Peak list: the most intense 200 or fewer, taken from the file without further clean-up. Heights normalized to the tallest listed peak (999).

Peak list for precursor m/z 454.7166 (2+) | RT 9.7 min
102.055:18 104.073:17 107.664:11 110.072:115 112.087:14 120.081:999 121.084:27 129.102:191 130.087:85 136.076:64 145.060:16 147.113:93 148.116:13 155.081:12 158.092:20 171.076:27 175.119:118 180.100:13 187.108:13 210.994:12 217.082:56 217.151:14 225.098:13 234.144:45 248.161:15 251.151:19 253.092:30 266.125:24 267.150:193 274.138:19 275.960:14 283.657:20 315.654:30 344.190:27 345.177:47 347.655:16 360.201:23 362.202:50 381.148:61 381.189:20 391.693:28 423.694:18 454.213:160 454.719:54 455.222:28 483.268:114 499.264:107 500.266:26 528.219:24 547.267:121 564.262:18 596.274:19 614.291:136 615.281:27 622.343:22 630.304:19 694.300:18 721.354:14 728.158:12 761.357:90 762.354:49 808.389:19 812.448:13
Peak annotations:
- 110.072: imm(H)
- 120.081: imm(F)
- 121.084: imm(F) M+1
- 129.102: y1-H2O+
- 130.087: y1-NH3+
- 147.113: y1+
- 148.116: y1+ M+1
- 225.098: internal DH-CO
- 234.144: y2+
- 253.092: internal DH
- 266.125: internal HQ
- 267.150: a2+
- 344.190: y3-H2O+
- 345.177: y3-NH3+
- 362.202: y3+
- 381.148: internal DHQ
- 381.189: y6++
- 454.719: prec++
- 455.222: prec++ M+1
- 499.264: y4+
- 500.266: y4+ M+1
- 528.219: internal FDHQ
- 596.274: y5-H2O+
- 614.291: y5+
- 761.357: y6+
- 762.354: y6+ M+1
Suggested sequence: FFDHQSK - 0.99
Modified residues: none; Elemental formula: C42H57N11O12; Share of listed intensity explained: 68%; Protein: F-actin-capping protein subunit alpha-3 (CAPZA3, Q96KX2); Measured neutral mass: 907.419 Da

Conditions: Taxon: Homo sapiens. Experimental condition: material: ejaculated spermatozoa. Digestion protease: trypsin. Acquired with HCD fragmentation.